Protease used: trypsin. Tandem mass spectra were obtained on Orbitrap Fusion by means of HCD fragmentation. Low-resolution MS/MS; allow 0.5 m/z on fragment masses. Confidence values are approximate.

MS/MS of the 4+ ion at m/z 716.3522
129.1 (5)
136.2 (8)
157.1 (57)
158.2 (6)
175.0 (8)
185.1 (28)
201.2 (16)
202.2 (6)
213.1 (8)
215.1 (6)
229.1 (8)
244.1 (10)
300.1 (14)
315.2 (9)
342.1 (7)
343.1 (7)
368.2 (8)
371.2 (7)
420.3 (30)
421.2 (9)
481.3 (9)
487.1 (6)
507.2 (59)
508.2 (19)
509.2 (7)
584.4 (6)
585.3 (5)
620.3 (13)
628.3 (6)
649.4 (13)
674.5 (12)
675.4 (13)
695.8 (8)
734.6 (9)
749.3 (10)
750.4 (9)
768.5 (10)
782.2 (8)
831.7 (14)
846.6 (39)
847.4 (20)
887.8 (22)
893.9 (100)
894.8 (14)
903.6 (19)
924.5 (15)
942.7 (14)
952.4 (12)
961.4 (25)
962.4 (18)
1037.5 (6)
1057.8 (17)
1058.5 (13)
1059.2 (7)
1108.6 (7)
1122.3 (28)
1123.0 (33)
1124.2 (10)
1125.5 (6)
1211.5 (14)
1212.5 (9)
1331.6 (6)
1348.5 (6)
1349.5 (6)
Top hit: ALDALRQVGLENYAHSYPDELSGGMR
Conf.: 99%
Mods: none
Molecular formula: C123H192N36O41S
Precursor mass error: +1.1 ppm
Cleavages seen: 14 of 25
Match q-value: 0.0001
Observed mass: 2861.380 Da
Assignments:
175.0  y1
420.3  y4
507.2  y5
620.3  y6
749.3  y7
961.4  y9
481.3  y9 2+
1211.5  y11
1348.5  y12
831.7  y22 3+
893.9  y24 3+
185.1  b2
300.1  b3
371.2  b4
768.5  b7
924.5  b9
1037.5  b10
1057.8  b19 2+
1122.3  b20 2+
157.1  a2 or y1-H2O
136.2  imm Y
421.2  y4 M+1
508.2  y5 M+1
962.4  y9 M+1
1212.5  y11 M+1
1349.5  y12 M+1